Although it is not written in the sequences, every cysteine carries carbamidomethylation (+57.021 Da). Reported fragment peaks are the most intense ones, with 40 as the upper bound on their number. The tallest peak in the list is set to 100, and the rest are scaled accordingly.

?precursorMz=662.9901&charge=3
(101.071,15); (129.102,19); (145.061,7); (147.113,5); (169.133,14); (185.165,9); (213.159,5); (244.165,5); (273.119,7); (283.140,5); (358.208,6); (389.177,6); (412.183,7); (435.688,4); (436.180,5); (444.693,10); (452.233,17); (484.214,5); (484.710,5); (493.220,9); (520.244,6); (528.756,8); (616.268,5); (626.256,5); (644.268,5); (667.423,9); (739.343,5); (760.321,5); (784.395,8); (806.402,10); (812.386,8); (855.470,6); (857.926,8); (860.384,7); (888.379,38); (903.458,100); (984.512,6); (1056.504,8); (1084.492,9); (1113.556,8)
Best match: SGQSEDRQPVPGQQ(deam)MTLK, weak, 40% / SGQSEDRQPVPGQ(deam)QMTLK, weak, 40%
The fragments leave the site open.
Source protein: Complement C3 (C3, P01024)
Location: 567-584
Organism: Homo sapiens
Labelled peaks (first sequence):
(101.071,15) imm(Q); (129.102,19) y1-18; (145.061,7) b2; (147.113,5) y1; (169.133,14) none; (185.165,9) none; (213.159,5) none; (244.165,5) none; (273.119,7) b3; (283.140,5) internal PGQ; (358.208,6) none; (389.177,6) none; (412.183,7) internal PGQQ(deam); (435.688,4) b8-18^2+; (436.180,5) b8-17^2+; (444.693,10) b8^2+; (452.233,17) y8^2+; (484.214,5) b9-18^2+; (484.710,5) b9-17^2+; (493.220,9) b9^2+; (520.244,6) none; (528.756,8) none; (616.268,5) none; (626.256,5) none; (644.268,5) internal PGQQ(deam)MT; (667.423,9) none; (739.343,5) none; (760.321,5) b7; (784.395,8) none; (806.402,10) y7; (812.386,8) none; (855.470,6) none; (857.926,8) y15^2+; (860.384,7) a8; (888.379,38) b8; (903.458,100) y8; (984.512,6) y9-18; (1056.504,8) a10; (1084.492,9) b10; (1113.556,8) none

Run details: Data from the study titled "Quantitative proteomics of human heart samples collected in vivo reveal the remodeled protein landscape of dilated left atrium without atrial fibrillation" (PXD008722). The biological material was derived from Homo sapiens. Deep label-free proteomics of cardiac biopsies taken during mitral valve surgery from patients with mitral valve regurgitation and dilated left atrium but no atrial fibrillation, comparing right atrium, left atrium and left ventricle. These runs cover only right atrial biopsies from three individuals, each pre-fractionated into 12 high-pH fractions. Experimental condition: material: right atrium biopsy; clinical group: mitral valve regurgitation; fraction: 6. Proteins were cut into peptides with trypsin. For these measurements the instrument was Q Exactive and fragmentation was done by HCD.